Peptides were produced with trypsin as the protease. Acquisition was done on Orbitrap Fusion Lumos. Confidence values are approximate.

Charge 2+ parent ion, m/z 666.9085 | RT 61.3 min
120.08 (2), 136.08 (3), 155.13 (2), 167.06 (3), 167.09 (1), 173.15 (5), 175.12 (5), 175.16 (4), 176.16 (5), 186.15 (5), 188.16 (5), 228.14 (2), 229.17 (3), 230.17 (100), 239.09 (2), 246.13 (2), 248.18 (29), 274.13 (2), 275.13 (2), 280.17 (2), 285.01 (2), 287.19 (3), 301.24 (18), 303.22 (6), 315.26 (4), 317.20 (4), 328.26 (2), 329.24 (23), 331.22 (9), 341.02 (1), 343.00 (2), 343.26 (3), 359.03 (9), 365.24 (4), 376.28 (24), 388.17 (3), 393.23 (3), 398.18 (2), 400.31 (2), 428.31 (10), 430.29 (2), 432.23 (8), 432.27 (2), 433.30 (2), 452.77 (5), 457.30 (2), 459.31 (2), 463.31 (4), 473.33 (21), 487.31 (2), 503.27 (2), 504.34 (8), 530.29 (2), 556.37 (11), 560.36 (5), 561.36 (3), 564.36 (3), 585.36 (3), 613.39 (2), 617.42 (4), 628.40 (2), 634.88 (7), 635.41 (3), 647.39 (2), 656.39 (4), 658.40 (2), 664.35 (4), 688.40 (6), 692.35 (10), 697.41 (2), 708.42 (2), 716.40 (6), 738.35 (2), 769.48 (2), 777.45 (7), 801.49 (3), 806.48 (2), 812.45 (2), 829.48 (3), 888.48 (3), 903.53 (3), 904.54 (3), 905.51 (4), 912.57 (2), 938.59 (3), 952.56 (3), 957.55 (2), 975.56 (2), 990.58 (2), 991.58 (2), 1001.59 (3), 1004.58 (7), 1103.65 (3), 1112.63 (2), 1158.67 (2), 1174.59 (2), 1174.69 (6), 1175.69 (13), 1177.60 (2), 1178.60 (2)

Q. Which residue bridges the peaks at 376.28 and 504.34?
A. The distance between the peaks is 128.06, which fits the residue mass of glutamine (Q), 128.06.

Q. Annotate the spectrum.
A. 376.28 [y1+]; 504.34 [y2+]; 617.42 [y3+]; 777.45 [y4+]; 905.51 [y5+]; 1004.58 [y6+]; 329.24 [b1+]; 428.31 [b2+]; 556.37 [b3+]; 716.40 [b4+]; 829.48 [b5+]; 957.55 [b6+]; 487.31 [y2-NH3+]; 888.48 [y5-NH3+]; 812.45 [b5-NH3+]; 301.24 [a1+]; 400.31 [a2+]; 688.40 [a4+]; 801.49 [a5+]; 658.40 [p-NH3++]; 388.17 [internal VQC(+57.02)]; 230.17 [tag ion]

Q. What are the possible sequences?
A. (+229.16)-VVQC(+57.02)LQK(+229.16)
Match confidence: high, 99%
Probable co-eluting peptide: (+229.16)-INQALTSK(+229.16), 2+, precursor 666.92. Ions: 457.30 [b2+]; 463.31 [y2+]; 564.36 [y3+]; 585.36 [b3+]; 656.39 [b4+]; 769.48 [b5+]; 990.58 [y7+]